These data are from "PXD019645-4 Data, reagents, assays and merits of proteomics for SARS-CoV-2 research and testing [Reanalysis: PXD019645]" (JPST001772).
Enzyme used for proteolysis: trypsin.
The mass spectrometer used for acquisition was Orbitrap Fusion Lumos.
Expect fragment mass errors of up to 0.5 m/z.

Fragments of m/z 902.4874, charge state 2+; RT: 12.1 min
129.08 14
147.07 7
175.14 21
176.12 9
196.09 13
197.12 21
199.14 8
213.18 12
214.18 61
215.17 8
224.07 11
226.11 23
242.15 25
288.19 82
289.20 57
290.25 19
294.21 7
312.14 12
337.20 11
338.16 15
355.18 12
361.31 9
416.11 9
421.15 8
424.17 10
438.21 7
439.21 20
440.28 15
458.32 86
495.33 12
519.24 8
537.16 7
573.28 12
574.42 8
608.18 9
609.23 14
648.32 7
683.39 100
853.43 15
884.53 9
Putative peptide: QILTC(cam)TAYGIPQPTIK
Certainty: 0.90
Modifications: carbamidomethylation on C5
Elemental formula: C81H134N20O24S
Theoretical neutral mass: 1802.9601 Da
Error: +0.1 ppm
Intensity explained: 48%
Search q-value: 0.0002
Measured neutral mass: 1802.960 Da
Explained peaks:
129.08: y1-H2O
147.07: y1
214.18: a2
224.07: b2-H2O
242.15: b2
337.20: b3-H2O
338.16: b3-NH3
355.18: b3
361.31: y3
438.21: b4-H2O
439.21: b4-NH3
458.32: y4
683.39: y6
853.43: y8